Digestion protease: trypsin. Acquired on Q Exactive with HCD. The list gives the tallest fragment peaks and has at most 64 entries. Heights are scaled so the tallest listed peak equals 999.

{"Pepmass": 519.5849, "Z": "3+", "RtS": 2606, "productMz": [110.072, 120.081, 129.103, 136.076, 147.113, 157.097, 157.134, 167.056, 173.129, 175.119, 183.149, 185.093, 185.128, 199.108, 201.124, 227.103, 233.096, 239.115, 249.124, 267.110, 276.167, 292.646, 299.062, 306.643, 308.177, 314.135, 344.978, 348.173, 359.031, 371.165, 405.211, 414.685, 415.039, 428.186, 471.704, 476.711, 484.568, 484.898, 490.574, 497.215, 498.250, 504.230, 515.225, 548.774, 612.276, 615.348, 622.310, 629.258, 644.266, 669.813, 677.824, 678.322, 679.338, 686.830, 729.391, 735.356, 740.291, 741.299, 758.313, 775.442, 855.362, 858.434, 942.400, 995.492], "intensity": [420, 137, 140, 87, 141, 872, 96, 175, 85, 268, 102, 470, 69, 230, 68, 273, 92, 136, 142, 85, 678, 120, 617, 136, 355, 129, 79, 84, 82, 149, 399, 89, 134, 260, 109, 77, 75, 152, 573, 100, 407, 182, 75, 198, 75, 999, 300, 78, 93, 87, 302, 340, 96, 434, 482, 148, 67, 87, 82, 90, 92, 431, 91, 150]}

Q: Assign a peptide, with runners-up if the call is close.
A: SPEFTHENPLETR
Probability correct: 99%
Also possible: n/a

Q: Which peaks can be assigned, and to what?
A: 110.072 immonium H | 120.081 immonium F | 157.097 a2 | 175.119 y1 | 185.093 b2 | 199.108 PE-28 internal | 227.103 PE internal | 239.115 TH internal | 249.124 FT internal | 267.110 HE internal | 276.167 y2 | 308.177 y5^2 | 314.135 b3 | 405.211 y3 | 414.685 b7^2 | 471.704 b8^2 | 490.574 y12^3 | 498.250 y8^2 | 515.225 EFTH internal | 548.774 y9^2 | 612.276 PEFTH internal | 615.348 y5 | 622.310 y10^2 | 677.824 y11-18^2 | 678.322 y11-17^2 | 686.830 y11^2 | 729.391 y6 | 735.356 y12^2 | 858.434 y7 | 942.400 b8 | 995.492 y8